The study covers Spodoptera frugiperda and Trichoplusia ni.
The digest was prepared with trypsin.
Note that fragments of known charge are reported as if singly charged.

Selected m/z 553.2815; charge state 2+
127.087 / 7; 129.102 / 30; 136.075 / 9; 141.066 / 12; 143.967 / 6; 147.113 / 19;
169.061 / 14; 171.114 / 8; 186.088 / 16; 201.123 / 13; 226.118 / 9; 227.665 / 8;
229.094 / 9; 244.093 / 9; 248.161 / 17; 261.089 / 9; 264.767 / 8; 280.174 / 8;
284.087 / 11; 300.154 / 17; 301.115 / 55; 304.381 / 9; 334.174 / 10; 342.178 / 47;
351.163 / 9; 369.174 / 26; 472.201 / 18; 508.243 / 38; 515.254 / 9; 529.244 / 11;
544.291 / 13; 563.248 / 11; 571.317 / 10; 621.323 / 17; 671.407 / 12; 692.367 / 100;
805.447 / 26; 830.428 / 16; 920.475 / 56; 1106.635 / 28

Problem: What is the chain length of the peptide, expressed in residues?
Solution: A total of 10 residues.

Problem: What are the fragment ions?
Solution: 129.10: y(1)-H2O, 147.11: y(1), 169.06: b(2)-NH3, 186.09: b(2), 248.16: y(2), 261.09: ME internal, 284.09: b(3)-NH3, 300.15: DLA internal, 301.12: b(3), 508.24: y(4), 621.32: y(5), 692.37: y(6), 805.45: y(7), 920.48: y(8)

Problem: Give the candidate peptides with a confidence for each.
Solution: ANDLAIMETK
P(correct): 0.99
Also possible: nothing close

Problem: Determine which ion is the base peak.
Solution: At m/z 692.367: y(6), corresponding to the last 6 residues (AIMETK), charge 1+.

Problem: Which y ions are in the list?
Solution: y1, y2, y4, y5, y6, y7 and y8.